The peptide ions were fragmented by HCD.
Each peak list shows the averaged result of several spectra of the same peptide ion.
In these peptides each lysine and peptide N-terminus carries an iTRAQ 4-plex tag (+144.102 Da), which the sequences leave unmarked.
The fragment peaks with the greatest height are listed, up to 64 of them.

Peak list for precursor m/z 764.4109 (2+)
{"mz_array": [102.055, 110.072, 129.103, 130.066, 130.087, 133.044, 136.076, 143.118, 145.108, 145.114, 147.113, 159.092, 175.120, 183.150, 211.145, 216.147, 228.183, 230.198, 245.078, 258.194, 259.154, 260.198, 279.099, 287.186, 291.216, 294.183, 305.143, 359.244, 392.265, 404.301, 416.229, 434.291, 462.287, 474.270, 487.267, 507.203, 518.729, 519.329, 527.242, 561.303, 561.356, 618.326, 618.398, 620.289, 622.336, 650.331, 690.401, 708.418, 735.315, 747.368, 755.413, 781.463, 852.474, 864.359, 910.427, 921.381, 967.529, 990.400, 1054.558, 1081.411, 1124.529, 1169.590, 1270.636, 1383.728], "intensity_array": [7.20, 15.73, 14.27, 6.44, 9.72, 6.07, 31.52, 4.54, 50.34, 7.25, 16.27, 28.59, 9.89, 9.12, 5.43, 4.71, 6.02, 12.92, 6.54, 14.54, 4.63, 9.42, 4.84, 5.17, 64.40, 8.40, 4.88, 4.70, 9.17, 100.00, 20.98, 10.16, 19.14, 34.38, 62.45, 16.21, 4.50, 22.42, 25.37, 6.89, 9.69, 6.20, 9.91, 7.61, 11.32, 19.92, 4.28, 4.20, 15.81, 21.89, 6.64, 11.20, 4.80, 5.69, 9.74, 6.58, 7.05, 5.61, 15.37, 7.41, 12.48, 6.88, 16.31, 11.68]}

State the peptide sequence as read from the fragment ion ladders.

The precursor sits at m/z 764.4109 with charge 2+, so the neutral mass is 1526.807 Da.

Beginning at water plus a proton (19.018), read the y ions from the C-terminus:
y1 291.216: +272.198 = K(+144.10)
y2 404.301: +113.085 = L/I
y3 519.329: +115.028 = D
y4 618.398: +99.069 = V
y5 781.463: +163.065 = Y
y ion 967.529: +186.066 = possibly W, or A + D, or E + G (order not shown)
y ion 1054.558: +87.029 = S
y ion 1169.590: +115.032 = D
y ion 1270.636: +101.046 = T
Final y -> MH+: 257.18 = L/I with the terminal +144.10

The b series is read from the N-terminus and starts from a proton (1.007):
b1 258.194: +257.187 = L/I with the terminal +144.10
b2 359.244: +101.050 = T
b3 474.270: +115.026 = D
b4 561.303: +87.033 = S
b5 618.326: +57.023 = G
b6 747.368: +129.042 = E
b7 910.427: +163.059 = Y
b9 1124.529: +214.102 = possibly D + V (order not shown)
Gap between the last b ion and the whole peptide (MH+, less water): 385.27 = possibly K(+144.10) + L/I (order not shown)

ITDSGEYVDLK matches; calculated mass 1526.807 Da. Telling L from I takes more than these masses.

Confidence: 0.99
Annotated peaks:
291.22,y1
404.30,y2
519.33,y3
618.40,y4
781.46,y5
967.53,y7
1054.56,y8
1169.59,y9
1270.64,y10
258.19,b1
359.24,b2
474.27,b3
561.30,b4
618.33,b5
747.37,b6
910.43,b7
1124.53,b9
230.20,a1
755.41,precursor-H2O^2+
102.06,imm(E)
136.08,imm(Y)
145.11,intact tag